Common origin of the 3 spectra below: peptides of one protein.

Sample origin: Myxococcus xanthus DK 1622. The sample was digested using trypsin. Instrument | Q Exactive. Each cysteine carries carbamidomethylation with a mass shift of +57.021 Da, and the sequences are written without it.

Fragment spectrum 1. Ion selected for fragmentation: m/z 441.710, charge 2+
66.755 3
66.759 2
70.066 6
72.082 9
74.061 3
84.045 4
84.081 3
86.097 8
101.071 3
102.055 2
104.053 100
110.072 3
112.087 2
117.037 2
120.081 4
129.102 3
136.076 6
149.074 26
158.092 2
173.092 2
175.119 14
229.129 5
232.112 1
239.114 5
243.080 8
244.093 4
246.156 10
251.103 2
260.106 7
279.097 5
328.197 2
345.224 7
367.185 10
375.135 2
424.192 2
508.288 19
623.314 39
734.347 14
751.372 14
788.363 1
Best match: MQDYVAR
Confidence: 99%
Peak assignments: 72.082 is immonium V; 84.045 is immonium Q-NH3; 101.071 is immonium Q; 104.053 is immonium M; 112.087 is immonium R-NH3; 136.076 is immonium Y; 158.092 is y1-NH3; 175.119 is y1; 229.129 is y2-NH3; 232.112 is a2; 243.080 is b2-NH3; 244.093 is internal QD; 246.156 is y2; 251.103 is internal DY-CO; 260.106 is b2; 279.097 is internal DY; 328.197 is y3-NH3; 345.224 is y3; 367.185 is y6-H2O^2; 375.135 is b3; 508.288 is y4; 623.314 is y5; 734.347 is y6-NH3; 751.372 is y6

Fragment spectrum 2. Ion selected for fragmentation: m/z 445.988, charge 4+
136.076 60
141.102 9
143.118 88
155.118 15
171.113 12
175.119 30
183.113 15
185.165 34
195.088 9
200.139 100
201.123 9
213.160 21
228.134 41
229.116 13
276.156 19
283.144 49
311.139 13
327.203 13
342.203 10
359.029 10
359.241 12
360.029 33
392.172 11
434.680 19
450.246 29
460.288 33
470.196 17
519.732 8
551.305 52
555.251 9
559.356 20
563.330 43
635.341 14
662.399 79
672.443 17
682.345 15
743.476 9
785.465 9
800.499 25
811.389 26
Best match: GIFGHSMGGHGALVTALR
Confidence: 99%
Peak assignments: 143.118 is a2; 171.113 is b2; 175.119 is y1; 359.241 is y3; 460.288 is y4; 519.732 is b11^2; 555.251 is b12^2; 559.356 is y5; 635.341 is y13^2; 672.443 is y6; 743.476 is y7; 800.499 is y8
Another precursor seems to contribute: NIVIGFAR (2+, m/z 445.27): 228.134 is b2; 327.203 is b3; 450.246 is y4; 563.330 is y5; 662.399 is y6

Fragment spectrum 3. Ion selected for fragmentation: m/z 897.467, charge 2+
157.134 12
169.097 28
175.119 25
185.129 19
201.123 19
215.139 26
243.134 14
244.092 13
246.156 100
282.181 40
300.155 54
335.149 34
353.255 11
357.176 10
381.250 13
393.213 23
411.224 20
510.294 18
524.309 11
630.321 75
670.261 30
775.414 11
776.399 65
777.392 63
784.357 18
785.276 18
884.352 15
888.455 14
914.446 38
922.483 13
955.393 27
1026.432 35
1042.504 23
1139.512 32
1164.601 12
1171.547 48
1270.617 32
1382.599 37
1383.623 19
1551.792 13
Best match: ELPALVEQHFPATDAR
Confidence: 99%
Peak assignments: 157.134 is internal AL-CO; 169.097 is internal PA; 175.119 is y1; 185.129 is internal AL; 215.139 is a2; 243.134 is b2; 246.156 is y2; 282.181 is internal LPA; 357.176 is internal VEQ; 381.250 is internal PALV; 393.213 is b4-H2O; 411.224 is b4; 510.294 is internal PALVE; 524.309 is b5; 630.321 is y6; 776.399 is y14^2; 777.392 is y7; 888.455 is prec-H2O^2; 914.446 is y8; 1042.504 is y9; 1164.601 is b10; 1171.547 is y10; 1270.617 is y11; 1551.792 is y14

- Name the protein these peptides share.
  S-formylglutathione hydrolase (fghA, Q1CWL7).

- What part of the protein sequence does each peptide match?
  MQDYVAR (118-124), ELPALVEQHFPATDAR (125-140), GIFGHSMGGHGALVTALR (141-158).

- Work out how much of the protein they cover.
  41 of 283 amino acid residues (14%).